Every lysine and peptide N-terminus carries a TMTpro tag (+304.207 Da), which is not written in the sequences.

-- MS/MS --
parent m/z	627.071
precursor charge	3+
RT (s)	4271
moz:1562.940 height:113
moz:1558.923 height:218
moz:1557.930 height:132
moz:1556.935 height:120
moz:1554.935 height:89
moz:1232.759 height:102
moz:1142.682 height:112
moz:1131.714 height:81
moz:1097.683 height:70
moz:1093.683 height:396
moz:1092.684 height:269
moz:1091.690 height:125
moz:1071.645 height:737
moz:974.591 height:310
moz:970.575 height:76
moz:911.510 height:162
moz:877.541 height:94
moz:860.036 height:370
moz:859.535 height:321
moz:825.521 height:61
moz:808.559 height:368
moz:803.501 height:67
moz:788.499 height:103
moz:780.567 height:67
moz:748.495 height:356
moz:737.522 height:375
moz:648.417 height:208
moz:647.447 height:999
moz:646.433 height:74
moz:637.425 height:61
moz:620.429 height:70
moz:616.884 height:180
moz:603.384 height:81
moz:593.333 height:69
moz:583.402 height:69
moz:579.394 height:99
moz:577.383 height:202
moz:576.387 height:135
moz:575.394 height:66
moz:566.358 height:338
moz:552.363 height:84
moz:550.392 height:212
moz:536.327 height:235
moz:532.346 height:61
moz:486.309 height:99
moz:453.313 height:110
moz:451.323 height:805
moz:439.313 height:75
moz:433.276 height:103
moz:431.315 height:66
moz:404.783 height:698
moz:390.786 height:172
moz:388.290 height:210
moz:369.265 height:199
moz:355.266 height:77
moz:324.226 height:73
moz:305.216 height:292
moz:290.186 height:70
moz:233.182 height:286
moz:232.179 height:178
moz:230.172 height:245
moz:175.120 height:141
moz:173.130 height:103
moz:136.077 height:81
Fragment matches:
- 305.216: intact tag
- 324.226: y3++
- 369.265: b1++
- 404.783: b2++
- 451.323: y1+
- 453.313: b3++
- 536.327: y7++
- 550.392: y2+
- 566.358: b5++
- 616.884: b6++
- 647.447: y3+
- 737.522: b1+
- 748.495: y4+
- 780.567: a2+
- 808.559: b2+
- 859.535: y5-H2O+
- 877.541: y5+
- 974.591: y6+
- 1071.645: y7+
- 1131.714: b5+
- 1142.682: y8+
- 1232.759: b6+
Call: KAPPETPVK
Est. probability: 99%
Runners-up: none found
Mods: only the fixed ones | Molecular formula: C68[13C]21H150N14[15N]6O22 | Bonds covered: 8 of 8 | From protein: RNA-binding protein 45 (Rbm45, Q8BHN5) | Organism: Mus musculus

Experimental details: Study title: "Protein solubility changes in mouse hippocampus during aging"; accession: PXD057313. The specimen is from Mus musculus. Conditions of this sample: run type: fraction series; material: hippocampus; fraction: 8. The sample was digested using trypsin. The spectra come from Orbitrap Exploris 480, and fragmentation was by HCD.